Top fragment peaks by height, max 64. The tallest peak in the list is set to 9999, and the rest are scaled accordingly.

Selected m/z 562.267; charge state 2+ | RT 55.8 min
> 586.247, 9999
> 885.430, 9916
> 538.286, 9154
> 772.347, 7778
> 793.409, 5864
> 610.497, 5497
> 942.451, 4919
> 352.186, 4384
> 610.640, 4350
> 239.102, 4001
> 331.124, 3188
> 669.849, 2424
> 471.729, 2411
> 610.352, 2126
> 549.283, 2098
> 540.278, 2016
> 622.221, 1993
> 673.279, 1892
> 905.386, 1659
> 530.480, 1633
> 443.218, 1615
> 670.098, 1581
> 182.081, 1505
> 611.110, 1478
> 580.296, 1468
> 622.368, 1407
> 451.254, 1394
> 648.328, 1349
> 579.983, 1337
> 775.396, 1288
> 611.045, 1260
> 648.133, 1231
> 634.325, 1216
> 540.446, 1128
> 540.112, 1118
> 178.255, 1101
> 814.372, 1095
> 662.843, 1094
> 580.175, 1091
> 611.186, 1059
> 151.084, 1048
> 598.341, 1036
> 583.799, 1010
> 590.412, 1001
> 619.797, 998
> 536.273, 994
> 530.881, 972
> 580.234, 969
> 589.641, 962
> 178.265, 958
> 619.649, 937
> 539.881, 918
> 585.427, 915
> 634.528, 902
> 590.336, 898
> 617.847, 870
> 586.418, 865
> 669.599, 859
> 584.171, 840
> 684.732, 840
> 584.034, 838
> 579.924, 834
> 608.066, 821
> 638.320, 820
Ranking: {"QSDPGTSVLGY": "fair, 80%", "AGTAEDQVLGY": "speculative, 20%"}
Neutral mass: 1122.519 Da
Fragment annotation under the best match: y1 182.08 | y2 239.10 | b3 331.12 | y3 352.19 | y4 451.25 | y5 538.29 | b6 586.25 | b7 673.28 | b8 772.35 | y8-H2O 775.40 | y8 793.41 | b9 885.43 | b10 942.45

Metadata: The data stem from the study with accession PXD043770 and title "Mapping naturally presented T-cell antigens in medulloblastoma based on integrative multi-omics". The sample analysed here came from Homo sapiens. These are peptides measured without any protease digest. Acquisition details: instrument Orbitrap Fusion Lumos, fragmentation CID.